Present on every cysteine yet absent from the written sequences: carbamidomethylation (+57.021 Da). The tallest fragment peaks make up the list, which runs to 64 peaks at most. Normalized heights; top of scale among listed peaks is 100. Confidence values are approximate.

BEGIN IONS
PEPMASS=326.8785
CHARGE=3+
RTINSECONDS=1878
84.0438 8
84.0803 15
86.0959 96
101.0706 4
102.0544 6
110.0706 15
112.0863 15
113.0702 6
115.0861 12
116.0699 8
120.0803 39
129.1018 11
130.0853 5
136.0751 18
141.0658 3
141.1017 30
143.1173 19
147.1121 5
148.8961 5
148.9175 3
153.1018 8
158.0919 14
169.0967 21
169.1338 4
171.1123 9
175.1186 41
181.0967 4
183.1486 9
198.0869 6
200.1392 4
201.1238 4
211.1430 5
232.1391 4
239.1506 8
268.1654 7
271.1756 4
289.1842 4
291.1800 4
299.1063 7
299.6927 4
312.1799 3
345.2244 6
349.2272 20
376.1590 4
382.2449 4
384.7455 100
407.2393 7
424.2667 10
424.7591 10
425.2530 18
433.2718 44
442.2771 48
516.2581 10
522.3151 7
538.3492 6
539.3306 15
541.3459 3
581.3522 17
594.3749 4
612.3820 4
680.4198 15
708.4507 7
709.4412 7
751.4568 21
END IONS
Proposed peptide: LPAVRPLGR [0.99]
Chemical formula: C44H79N15O10
Monoisotopic mass: 977.6134 Da
Share of listed intensity explained: 67%
Backbone bonds with an ion: 8 of 8
From protein: Transmembrane protein (TGME49_253370, S8GTD8)
Location: 967-975
Precursor neutral mass: 977.614 Da
Stretches of unproven order: none
What each peak is:
imm L/I	86.0959
imm R-NH3	112.0863
PA-CO internal	141.1017
AV-CO internal	143.1173
y1-NH3	158.0919
PA internal	169.0967
AV internal	171.1123
y1	175.1186
a2	183.1486
b2	211.1430
y2	232.1391
PAV internal	268.1654
y8+++	289.1842
y5-NH3++	291.1800
y5++	299.6927
y3	345.2244
y6++	349.2272
y7++	384.7455
y4-H2O	424.2667
y8-NH3++	424.7591
y4-NH3	425.2530
y8++	433.2718
y4	442.2771
y5-NH3	581.3522
y6-NH3	680.4198
y7-NH3	751.4568

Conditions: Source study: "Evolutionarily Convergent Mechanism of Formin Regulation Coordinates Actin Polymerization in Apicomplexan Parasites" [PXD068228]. Species: Toxoplasma gondii ME49. Recorded for this sample: strain: ME49; extract: in-gel tryptic digest. The proteins had been digested by trypsin. Spectra were acquired on Orbitrap Eclipse.